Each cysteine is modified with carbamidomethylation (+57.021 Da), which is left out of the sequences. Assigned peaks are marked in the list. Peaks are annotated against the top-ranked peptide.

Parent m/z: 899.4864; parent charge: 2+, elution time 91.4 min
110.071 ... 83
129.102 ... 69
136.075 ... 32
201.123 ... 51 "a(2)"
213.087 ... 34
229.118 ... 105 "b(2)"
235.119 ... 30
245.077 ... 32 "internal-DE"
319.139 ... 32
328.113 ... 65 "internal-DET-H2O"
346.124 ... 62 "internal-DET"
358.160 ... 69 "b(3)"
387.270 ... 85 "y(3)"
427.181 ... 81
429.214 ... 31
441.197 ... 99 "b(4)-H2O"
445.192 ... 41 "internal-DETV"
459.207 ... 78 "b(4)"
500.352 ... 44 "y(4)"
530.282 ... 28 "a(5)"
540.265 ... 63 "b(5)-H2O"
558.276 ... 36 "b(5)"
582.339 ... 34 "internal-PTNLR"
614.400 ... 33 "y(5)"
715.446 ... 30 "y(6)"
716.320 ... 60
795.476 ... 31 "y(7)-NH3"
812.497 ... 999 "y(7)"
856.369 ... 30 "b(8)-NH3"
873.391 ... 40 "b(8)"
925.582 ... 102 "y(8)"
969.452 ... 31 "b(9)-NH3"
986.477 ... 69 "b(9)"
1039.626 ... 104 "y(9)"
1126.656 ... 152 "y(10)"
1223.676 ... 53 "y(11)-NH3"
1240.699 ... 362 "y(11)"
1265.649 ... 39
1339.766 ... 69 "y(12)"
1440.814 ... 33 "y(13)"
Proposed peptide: IDETVNSNIPTNLRVL
Conf.: very strong
Elemental formula: C77H132N22O27 | Monoisotopic mass: 1796.9632 Da | Bonds covered: 12 of 15 | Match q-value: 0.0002 | Taxon: Homo sapiens | Measured neutral mass: 1796.958 Da

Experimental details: Sample from Homo sapiens. Sarkosyl-insoluble filaments were extracted from cortex of individuals with FTLD-TDP Type C and analysed by chymotryptic peptide mass spectrometry. The aim was to identify the proteins that make up the filaments, including ANXA11 together with TDP-43. Runs are STAGE-tip peptide fractions from two individuals. The sample: material: prefrontal cortex, sarkosyl-insoluble filament extract; clinical group: FTLD-TDP type C; extract: sarkosyl-insoluble, chymotrypsin digest; fraction: 4. The digesting enzyme was chymotrypsin. MS/MS on Q Exactive Plus, fragmentation by HCD.